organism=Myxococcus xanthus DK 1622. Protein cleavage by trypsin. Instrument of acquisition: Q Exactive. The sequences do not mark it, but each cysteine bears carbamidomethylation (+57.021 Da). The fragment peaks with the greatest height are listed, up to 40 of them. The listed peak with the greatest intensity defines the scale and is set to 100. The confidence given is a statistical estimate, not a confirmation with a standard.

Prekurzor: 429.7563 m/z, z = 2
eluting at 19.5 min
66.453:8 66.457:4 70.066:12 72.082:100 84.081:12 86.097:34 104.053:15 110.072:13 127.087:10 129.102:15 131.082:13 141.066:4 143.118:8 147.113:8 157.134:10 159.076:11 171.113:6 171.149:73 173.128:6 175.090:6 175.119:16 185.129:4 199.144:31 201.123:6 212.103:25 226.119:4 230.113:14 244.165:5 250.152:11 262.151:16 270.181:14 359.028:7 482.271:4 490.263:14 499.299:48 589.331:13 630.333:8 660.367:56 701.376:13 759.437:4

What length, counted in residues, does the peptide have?
8 residues long.

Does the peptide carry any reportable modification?
Nope.

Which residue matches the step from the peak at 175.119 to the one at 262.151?
gap=87.032; residue=serine (S); residue mass=87.032

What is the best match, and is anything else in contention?
  VVAVVESR - confident, 99%

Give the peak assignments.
[(175.119, "y1+"), (262.151, "y2+"), (490.263, "y4+"), (589.331, "y5+"), (660.367, "y6+"), (759.437, "y7+"), (199.144, "b2+"), (270.181, "b3+"), (171.149, "a2+"), (143.118, "VA-CO internal"), (171.113, "VA internal"), (72.082, "V immonium")]

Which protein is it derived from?
Acetyl-CoA hydrolase/transferase family protein (MXAN_2285, Q1DA17), residues 216 to 223.

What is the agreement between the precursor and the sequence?
Theory gives m/z 429.7558; the error is then +1.1 ppm.